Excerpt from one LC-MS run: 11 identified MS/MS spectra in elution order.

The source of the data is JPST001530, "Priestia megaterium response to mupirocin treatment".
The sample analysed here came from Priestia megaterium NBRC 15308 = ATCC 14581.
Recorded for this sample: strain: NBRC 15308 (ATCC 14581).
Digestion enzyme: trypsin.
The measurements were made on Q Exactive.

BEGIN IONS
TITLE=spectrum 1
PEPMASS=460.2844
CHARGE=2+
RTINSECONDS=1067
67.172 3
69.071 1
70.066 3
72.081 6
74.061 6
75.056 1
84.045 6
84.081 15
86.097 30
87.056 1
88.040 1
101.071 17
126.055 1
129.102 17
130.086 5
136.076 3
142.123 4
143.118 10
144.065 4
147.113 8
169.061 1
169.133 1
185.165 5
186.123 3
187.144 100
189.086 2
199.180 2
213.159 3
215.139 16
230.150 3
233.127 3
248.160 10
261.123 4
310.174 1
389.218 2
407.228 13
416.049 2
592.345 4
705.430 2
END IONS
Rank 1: TLIGKPYK - firm
Source protein: LysM domain protein (BG04_5496, A0A0B6A9K9); Taxon: Priestia megaterium
Annotation: 70.066 = imm(P), 74.061 = a1, 84.081 = imm(K-NH3), 86.097 = imm(L/I), 129.102 = y1-H2O, 130.086 = y1-NH3, 136.076 = imm(Y), 147.113 = y1, 186.123 = int. GK, 187.144 = a2, 215.139 = b2, 233.127 = int. PY-CO, 261.123 = int. PY, 310.174 = y2, 389.218 = y3-H2O, 407.228 = y3, 592.345 = y5, 705.430 = y6

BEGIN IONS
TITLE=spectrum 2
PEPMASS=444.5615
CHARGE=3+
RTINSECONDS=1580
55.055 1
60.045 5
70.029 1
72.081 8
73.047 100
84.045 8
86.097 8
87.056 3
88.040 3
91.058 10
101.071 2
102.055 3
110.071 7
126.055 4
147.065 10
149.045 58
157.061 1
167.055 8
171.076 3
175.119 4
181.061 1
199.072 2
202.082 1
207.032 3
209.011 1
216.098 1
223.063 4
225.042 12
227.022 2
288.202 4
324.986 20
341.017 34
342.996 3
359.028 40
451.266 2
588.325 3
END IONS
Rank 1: QSSNVDIHYIR - good
Annotation: 60.045 = imm(S), 72.081 = imm(V), 84.045 = imm(Q-NH3), 86.097 = imm(L/I), 87.056 = imm(N), 88.040 = imm(D), 101.071 = a1, 110.071 = imm(H), 175.119 = y1, 199.072 = b2-NH3, 216.098 = b2, 288.202 = y2, 451.266 = y3, 588.325 = y4

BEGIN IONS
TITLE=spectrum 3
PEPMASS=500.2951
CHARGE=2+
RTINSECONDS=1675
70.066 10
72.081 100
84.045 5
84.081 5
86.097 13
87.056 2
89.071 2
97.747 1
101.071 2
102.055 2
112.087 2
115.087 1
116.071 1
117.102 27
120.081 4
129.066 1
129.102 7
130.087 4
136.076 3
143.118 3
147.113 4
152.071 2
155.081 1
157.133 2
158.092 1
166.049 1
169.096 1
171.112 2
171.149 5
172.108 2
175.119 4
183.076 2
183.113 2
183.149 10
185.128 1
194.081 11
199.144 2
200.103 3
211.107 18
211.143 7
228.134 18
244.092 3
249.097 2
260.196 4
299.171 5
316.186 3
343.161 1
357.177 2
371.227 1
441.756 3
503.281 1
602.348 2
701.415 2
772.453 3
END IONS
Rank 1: VQAVVNELK - firm
Source protein: Transcription termination/antitermination protein NusA (nusA, A0A0B6AQV5); Taxon: Priestia megaterium
Annotation: 72.081 = imm(V), 84.045 = imm(E-H2O), 84.081 = imm(K-NH3), 86.097 = imm(L/I), 87.056 = imm(N), 101.071 = imm(Q), 102.055 = imm(E), 129.102 = y1-H2O, 130.087 = y1-NH3, 143.118 = int. AV-CO, 147.113 = y1, 171.112 = int. AV, 171.149 = int. VV-CO, 172.108 = int. QA-CO, 199.144 = int. VV, 200.103 = int. QA, 211.107 = b2-NH3, 228.134 = b2, 244.092 = int. NE, 260.196 = y2, 299.171 = b3, 343.161 = int. VNE, 357.177 = int. NEL, 371.227 = y3-H2O, 441.756 = y8-H2O 2+, 503.281 = y4, 602.348 = y5, 701.415 = y6, 772.453 = y7

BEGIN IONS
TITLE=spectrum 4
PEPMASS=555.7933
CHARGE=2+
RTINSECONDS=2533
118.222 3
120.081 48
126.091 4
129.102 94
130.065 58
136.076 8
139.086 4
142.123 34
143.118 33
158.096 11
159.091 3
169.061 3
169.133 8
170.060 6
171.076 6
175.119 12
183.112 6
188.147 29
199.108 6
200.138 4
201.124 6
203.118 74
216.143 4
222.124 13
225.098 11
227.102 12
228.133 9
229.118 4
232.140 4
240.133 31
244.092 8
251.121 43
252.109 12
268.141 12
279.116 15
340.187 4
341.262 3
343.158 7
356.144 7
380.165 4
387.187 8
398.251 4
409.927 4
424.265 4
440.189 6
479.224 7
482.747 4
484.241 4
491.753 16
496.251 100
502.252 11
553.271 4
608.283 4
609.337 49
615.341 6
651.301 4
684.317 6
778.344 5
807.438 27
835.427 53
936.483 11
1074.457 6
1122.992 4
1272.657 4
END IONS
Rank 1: [Gln->pyro-Glu]-QRLDLPEEK - firm
Source protein: Beta-ketoacyl-[acyl-carrier-protein] synthase III (fabH, A0A0B6AMK1); Taxon: Priestia megaterium
Annotation: 129.102 = y1-H2O, 268.141 = b2, 340.187 = int. LPE, 356.144 = int. PEE, 387.187 = y3-H2O, 479.224 = b4-NH3, 482.747 = b8 2+, 484.241 = y4-H2O, 496.251 = b4, 502.252 = y4, 609.337 = b5, 615.341 = y5, 807.438 = a7, 835.427 = b7

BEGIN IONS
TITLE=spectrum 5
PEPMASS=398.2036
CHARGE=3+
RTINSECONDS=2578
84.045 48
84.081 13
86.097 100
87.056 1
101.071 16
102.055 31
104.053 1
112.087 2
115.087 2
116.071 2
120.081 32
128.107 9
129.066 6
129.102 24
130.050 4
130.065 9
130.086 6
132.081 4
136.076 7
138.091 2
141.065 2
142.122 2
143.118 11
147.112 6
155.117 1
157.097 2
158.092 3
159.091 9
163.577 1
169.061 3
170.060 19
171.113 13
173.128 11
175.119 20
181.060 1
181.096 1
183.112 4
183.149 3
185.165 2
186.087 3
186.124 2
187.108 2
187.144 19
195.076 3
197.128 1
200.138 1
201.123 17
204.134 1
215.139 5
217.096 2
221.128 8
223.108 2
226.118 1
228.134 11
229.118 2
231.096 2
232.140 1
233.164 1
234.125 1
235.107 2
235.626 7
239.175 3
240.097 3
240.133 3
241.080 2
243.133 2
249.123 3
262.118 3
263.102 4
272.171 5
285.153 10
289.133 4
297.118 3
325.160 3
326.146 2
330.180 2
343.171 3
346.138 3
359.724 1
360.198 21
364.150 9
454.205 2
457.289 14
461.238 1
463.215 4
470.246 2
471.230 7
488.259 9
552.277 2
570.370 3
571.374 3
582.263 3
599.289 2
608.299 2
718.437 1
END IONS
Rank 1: VTFDIEQGQR - firm
Annotation: 84.045 = imm(E-H2O), 86.097 = imm(L/I), 101.071 = imm(Q), 102.055 = imm(E), 112.087 = imm(R-NH3), 120.081 = imm(F), 158.092 = y1-NH3, 173.128 = a2, 175.119 = y1, 183.112 = b2-H2O, 201.123 = b2, 330.180 = b3-H2O, 343.171 = y3-NH3, 346.138 = int. TFD-H2O, 360.198 = y3, 364.150 = int. TFD, 463.215 = b4, 470.246 = y4-H2O, 471.230 = y4-NH3, 488.259 = y4, 599.289 = y5-H2O

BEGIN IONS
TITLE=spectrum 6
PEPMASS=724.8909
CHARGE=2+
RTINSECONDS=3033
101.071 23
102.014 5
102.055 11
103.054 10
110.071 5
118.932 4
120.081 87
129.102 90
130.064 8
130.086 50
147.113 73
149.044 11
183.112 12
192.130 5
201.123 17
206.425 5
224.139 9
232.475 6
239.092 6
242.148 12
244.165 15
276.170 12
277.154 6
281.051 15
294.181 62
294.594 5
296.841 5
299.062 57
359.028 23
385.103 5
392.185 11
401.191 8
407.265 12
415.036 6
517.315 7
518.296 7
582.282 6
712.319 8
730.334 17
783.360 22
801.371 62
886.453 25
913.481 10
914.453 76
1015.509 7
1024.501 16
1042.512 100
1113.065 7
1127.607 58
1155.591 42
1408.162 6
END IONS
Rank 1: EVSREEAIQLFK - firm
Source protein: Threonine--tRNA ligase (thrS, A0A0B6AR13); Taxon: Priestia megaterium
Annotation: 101.071 = imm(Q), 102.055 = a1, 120.081 = imm(F), 129.102 = y1-H2O, 130.086 = y1-NH3, 147.113 = y1, 201.123 = a2, 242.148 = int. IQ, 276.170 = y2-H2O, 277.154 = y2-NH3, 294.181 = y2, 392.185 = b7-H2O 2+, 401.191 = b7 2+, 407.265 = y3, 517.315 = y4-H2O, 518.296 = y4-NH3, 712.319 = b6-H2O, 730.334 = b6, 783.360 = b7-H2O, 801.371 = b7, 914.453 = b8, 1024.501 = b9-H2O, 1042.512 = b9, 1127.607 = a10, 1155.591 = b10

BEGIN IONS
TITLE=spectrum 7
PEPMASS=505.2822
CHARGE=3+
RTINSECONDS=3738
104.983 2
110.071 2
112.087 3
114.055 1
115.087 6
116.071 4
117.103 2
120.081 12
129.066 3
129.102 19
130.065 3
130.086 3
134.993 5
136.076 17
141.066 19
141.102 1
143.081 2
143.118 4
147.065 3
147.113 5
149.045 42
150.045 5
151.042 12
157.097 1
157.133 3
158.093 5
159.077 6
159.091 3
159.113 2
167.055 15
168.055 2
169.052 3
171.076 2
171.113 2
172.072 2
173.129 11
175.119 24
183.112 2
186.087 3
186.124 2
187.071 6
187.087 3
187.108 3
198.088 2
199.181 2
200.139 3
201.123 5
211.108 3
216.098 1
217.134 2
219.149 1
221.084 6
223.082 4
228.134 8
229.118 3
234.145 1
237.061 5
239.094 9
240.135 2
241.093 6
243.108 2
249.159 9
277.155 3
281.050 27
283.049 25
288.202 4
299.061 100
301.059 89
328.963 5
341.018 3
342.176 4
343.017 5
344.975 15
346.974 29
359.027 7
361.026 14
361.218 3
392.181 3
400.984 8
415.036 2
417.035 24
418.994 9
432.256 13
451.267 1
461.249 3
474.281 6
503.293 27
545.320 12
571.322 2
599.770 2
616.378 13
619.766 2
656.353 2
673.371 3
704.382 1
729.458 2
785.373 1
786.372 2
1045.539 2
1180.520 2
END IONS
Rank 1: VQNIDSQIIAASVR - good
Source protein: Probable transaldolase (fsa, A0A0B6AN70); Taxon: Priestia megaterium
Annotation: 112.087 = imm(R-NH3), 158.093 = y1-NH3, 175.119 = y1, 200.139 = a2, 211.108 = b2-NH3, 228.134 = b2, 342.176 = b3, 361.218 = y3, 432.256 = y4, 503.293 = y5, 616.378 = y6, 729.458 = y7, 785.373 = b7

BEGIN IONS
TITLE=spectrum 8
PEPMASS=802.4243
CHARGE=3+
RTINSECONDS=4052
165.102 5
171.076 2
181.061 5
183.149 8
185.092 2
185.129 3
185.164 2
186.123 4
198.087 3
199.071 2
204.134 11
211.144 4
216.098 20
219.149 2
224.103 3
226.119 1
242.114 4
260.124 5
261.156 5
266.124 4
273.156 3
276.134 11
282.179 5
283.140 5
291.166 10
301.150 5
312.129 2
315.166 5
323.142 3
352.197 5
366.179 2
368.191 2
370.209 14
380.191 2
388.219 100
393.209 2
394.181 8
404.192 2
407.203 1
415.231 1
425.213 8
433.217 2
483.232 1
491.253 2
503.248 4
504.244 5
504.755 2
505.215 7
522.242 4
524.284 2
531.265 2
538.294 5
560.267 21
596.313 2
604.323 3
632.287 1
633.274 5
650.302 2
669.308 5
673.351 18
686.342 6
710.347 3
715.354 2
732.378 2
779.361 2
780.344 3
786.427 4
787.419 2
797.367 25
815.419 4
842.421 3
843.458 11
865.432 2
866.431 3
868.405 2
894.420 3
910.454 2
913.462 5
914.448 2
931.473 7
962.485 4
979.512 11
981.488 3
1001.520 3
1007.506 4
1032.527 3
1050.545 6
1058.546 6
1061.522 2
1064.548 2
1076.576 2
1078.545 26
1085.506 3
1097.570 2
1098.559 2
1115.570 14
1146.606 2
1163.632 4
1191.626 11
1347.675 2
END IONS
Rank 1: FQQAGHQPIALVGGGTGLIGDPSGK - firm
Source protein: Tyrosine--tRNA ligase (tyrS, A0A0B6ASW1); Taxon: Priestia megaterium
Annotation: 183.149 = int. PI-CO, 185.092 = int. PS, 185.129 = int. IA, 186.123 = y2-H2O, 198.087 = int. GGT-H2O, 204.134 = y2, 211.144 = int. PI, 216.098 = int. GGT, 224.103 = int. PSG-H2O, 226.119 = int. QP, 242.114 = int. PSG, 266.124 = int. HQ, 273.156 = y3-H2O, 276.134 = b2, 282.179 = int. PIA, 291.166 = y3, 370.209 = y4-H2O, 388.219 = y4, 394.181 = int. QAGH, 404.192 = b3, 503.248 = y5, 531.265 = b10-NH3 2+, 560.267 = y6, 596.313 = b11 2+, 669.308 = b6, 673.351 = y7, 779.361 = b7-H2O, 780.344 = b7-NH3, 786.427 = y8, 797.367 = b7, 843.458 = y9, 866.431 = a8, 894.420 = b8, 979.512 = a9, 1001.520 = y11, 1007.506 = b9, 1050.545 = a10, 1058.546 = y12, 1061.522 = b10-NH3, 1078.545 = b10, 1115.570 = y13, 1163.632 = a11, 1191.626 = b11

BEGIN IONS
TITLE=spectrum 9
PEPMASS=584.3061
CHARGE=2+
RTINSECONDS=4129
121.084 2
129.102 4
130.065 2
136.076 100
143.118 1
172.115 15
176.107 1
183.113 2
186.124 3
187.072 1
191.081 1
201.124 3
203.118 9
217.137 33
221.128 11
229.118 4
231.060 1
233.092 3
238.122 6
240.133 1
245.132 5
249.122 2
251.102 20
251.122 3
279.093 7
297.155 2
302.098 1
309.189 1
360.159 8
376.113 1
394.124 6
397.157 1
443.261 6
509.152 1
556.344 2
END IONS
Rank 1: TFTFDLPAQK - good
Source protein: Polysaccharide deacetylase family protein (BG04_812, A0A0B6ADR4); Taxon: Priestia megaterium
Annotation: 129.102 = y1-H2O, 221.128 = a2, 249.122 = b2, 443.261 = y4, 556.344 = y5

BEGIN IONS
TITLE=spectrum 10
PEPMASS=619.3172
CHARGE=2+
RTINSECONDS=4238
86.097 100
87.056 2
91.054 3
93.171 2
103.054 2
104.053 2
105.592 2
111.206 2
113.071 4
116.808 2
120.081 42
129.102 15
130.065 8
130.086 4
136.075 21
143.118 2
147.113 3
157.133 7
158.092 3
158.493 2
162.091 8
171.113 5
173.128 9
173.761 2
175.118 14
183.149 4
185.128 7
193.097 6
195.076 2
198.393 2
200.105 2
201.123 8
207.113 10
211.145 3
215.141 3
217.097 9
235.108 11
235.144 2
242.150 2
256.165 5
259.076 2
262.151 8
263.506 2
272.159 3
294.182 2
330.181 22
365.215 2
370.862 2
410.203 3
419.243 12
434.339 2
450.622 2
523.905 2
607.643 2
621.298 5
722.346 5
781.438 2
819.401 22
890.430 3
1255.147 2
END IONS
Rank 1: FSIAPTSDMLR - firm
Source protein: Uncharacterized protein (BG04_4633, A0A0B6ARQ2); Taxon: Priestia megaterium
Annotation: 86.097 = imm(L/I), 104.053 = imm(M), 120.081 = imm(F), 157.133 = int. IA-CO, 158.092 = y1-NH3, 173.128 = int. SI-CO, 175.118 = y1, 185.128 = int. IA, 201.123 = int. SI, 207.113 = a2, 217.097 = b2-H2O, 235.108 = b2, 272.159 = int. SIA, 330.181 = b3-H2O, 410.203 = y7 2+, 419.243 = y3, 621.298 = y5, 722.346 = y6, 890.430 = y8

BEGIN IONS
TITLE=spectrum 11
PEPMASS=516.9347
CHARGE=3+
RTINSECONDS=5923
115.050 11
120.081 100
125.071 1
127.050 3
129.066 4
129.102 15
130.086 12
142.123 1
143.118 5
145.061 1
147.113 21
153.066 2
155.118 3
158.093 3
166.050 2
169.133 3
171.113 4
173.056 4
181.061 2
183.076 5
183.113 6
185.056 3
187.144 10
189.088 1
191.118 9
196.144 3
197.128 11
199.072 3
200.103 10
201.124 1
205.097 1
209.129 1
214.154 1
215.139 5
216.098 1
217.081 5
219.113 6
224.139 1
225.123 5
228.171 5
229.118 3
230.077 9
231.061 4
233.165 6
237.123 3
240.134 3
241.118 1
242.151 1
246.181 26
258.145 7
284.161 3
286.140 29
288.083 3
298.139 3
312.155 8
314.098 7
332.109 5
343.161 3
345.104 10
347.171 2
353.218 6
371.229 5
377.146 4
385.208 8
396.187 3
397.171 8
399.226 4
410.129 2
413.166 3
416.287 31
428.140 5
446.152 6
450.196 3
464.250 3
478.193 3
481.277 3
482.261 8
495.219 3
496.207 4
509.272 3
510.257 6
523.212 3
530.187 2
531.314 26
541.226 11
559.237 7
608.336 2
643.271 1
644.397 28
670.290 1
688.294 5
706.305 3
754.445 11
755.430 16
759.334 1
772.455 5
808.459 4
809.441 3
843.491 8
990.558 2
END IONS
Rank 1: GGDDTLFAQIDGIVK - firm
Source protein: Large ribosomal subunit protein bL27 (rpmA, A0A0B6AM60); Taxon: Priestia megaterium
Annotation: 115.050 = b2, 120.081 = imm(F), 129.102 = y1-H2O, 130.086 = y1-NH3, 143.118 = int. GI-CO, 145.061 = int. GD-CO, 147.113 = y1, 171.113 = int. GI, 173.056 = int. GD, 187.144 = int. TL-CO, 189.088 = int. DT-CO, 191.118 = int. FA-CO, 197.128 = int. TL-H2O, 199.072 = int. DT-H2O, 200.103 = int. AQ, 201.124 = int. ID-CO, 214.154 = int. QI-CO, 215.139 = int. TL, 217.081 = int. DT, 219.113 = int. FA, 228.171 = y2-H2O, 229.118 = int. ID, 230.077 = b3, 231.061 = int. DD, 242.151 = int. QI, 246.181 = y2, 286.140 = int. IDG, 288.083 = int. GDD, 314.098 = int. DDT-H2O, 332.109 = int. DDT, 345.104 = b4, 347.171 = int. FAQ, 385.208 = int. DGIV, 399.226 = int. IDGI, 416.287 = y4, 428.140 = b5-H2O, 446.152 = b5, 531.314 = y5, 541.226 = b6-H2O, 559.237 = b6, 644.397 = y6, 688.294 = b7-H2O, 706.305 = b7, 754.445 = y7-H2O, 755.430 = y7-NH3, 759.334 = b8-H2O, 772.455 = y7, 843.491 = y8, 990.558 = y9